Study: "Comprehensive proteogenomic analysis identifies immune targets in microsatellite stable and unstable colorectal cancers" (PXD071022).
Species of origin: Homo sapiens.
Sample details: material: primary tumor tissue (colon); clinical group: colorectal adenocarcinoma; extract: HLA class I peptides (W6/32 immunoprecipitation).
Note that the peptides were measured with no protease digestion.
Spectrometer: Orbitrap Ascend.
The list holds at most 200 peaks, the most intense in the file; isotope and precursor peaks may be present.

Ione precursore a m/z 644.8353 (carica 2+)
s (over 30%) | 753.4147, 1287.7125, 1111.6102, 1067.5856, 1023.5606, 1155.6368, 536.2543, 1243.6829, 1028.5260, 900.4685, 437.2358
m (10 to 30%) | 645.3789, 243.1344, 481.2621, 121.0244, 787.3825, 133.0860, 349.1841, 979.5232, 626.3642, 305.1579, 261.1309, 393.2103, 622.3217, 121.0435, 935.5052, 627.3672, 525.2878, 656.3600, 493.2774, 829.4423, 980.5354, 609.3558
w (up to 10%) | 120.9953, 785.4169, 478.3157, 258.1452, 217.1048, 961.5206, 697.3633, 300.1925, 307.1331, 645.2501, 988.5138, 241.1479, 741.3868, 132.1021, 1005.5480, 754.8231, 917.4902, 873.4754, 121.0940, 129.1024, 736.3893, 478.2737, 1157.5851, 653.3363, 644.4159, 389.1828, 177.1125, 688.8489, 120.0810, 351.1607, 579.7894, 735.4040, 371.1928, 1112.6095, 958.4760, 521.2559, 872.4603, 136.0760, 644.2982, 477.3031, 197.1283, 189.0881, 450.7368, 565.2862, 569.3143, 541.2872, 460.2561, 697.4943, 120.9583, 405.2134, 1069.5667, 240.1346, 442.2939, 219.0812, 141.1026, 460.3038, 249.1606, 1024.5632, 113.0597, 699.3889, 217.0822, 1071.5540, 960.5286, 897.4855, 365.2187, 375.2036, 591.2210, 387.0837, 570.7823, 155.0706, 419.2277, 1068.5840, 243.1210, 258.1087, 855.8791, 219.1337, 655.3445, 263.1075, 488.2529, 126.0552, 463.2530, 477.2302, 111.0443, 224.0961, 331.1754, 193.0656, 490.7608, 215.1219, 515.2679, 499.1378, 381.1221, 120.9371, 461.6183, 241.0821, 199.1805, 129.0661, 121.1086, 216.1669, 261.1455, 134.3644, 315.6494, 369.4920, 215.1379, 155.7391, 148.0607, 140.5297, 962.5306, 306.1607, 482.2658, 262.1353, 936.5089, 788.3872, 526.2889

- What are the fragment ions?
  120.0810 imm. F
132.1021 y1
240.1346 b2-H2O
243.1344 y2-H2O
258.1452 b2
261.1455 y2
365.2187 internal PPGL
371.1928 y3-H2O
405.2134 b3
450.7368 b8++
493.2774 internal PPGLQ
536.2543 b4
622.3217 internal PPGLQE
656.3600 y6
735.4040 y7-H2O
736.3893 y7-NH3
753.4147 y7
787.3825 b7
788.3872 b7 iso1
900.4685 b8
1028.5260 b9

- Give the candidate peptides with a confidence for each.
  KEFMPPGLQEL (confidence 99%)

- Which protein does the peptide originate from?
  Serine--tRNA ligase, cytoplasmic (SARS1, P49591), residues 457 to 467.